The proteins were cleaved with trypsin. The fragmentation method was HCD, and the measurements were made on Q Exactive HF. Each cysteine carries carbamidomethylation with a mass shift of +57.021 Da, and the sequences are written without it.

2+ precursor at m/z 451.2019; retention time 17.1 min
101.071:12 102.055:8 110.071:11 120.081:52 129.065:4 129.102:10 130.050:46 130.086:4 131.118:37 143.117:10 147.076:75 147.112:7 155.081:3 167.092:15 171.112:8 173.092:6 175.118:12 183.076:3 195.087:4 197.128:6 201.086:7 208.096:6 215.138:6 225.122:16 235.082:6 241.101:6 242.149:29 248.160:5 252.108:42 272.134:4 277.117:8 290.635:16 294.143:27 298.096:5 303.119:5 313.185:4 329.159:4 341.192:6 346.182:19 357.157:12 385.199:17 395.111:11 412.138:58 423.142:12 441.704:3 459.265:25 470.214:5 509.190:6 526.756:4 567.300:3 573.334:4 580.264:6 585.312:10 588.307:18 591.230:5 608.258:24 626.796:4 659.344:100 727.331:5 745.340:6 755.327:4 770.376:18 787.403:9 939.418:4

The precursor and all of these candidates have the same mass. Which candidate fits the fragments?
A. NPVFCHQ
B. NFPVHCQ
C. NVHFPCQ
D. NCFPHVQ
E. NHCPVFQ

NHCPVFQ (E). b and y ions matched: 3 for A, 2 for B, 2 for C, 2 for D and 7 for E.

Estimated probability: 0.98
Explained peaks:
  147.076 y1 +Q
  294.143 y2 +F
  252.108 b2 +NH
  412.138 b3 +C
  509.190 b4 +P
  608.258 b5 +V
  755.327 b6 +F
  129.065 y1-H2O
  130.050 y1-NH3
  277.117 y2-NH3
  235.082 b2-NH3
  395.111 b3-NH3
  591.230 b5-NH3
  580.264 a5
  727.331 a6
  197.128 int PV
  298.096 int HC
  357.157 int CPV
  101.071 immonium Q
  110.071 immonium H
  120.081 immonium F